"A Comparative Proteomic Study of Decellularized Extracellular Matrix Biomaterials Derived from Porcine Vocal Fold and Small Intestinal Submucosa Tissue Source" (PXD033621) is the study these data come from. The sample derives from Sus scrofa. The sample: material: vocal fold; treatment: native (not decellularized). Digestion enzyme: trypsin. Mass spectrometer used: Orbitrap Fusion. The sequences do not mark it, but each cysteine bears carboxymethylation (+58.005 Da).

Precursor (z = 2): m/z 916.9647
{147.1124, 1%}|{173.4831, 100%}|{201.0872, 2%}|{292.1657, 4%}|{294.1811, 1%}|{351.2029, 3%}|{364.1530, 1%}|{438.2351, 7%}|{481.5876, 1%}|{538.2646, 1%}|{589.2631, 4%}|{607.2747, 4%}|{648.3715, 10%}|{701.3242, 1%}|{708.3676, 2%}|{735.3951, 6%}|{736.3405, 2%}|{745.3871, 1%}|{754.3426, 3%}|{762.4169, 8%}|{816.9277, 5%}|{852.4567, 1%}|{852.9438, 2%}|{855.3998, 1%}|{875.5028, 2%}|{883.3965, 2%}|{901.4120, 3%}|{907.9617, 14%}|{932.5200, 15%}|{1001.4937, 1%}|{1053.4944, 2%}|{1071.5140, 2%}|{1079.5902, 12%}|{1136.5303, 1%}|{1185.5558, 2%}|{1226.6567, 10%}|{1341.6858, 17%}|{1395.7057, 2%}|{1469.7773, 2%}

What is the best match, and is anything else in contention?
EAYKDFFGINPISGFK
Match confidence: almost certain

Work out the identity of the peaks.
147.1124  y1
294.1811  y2
351.2029  y3
438.2351  y4
648.3715  y6
762.4169  y7
875.5028  y8
932.5200  y9
1079.5902  y10
1226.6567  y11
1341.6858  y12
1469.7773  y13
735.3951  y13^2
816.9277  y14^2
201.0872  b2
364.1530  b3
607.2747  b5
754.3426  b6
901.4120  b7
1071.5140  b9
1185.5558  b10
1395.7057  b12
745.3871  y7-17
589.2631  b5-18
883.3965  b7-18
1053.4944  b9-18
907.9617  precursor-18^2
292.1657  YK internal
538.2646  KDFF internal

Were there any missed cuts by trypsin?
Yes; the enzyme missed 1, after K4.

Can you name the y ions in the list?
y1, y2, y3, y4, y6, y7, y8, y9, y10, y11, y12, y13 and y14.

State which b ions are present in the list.
b2, b3, b5, b6, b7, b9, b10 and b12.

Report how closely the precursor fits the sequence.
The calculated m/z comes out at 916.9645, for an error of +0.2 ppm.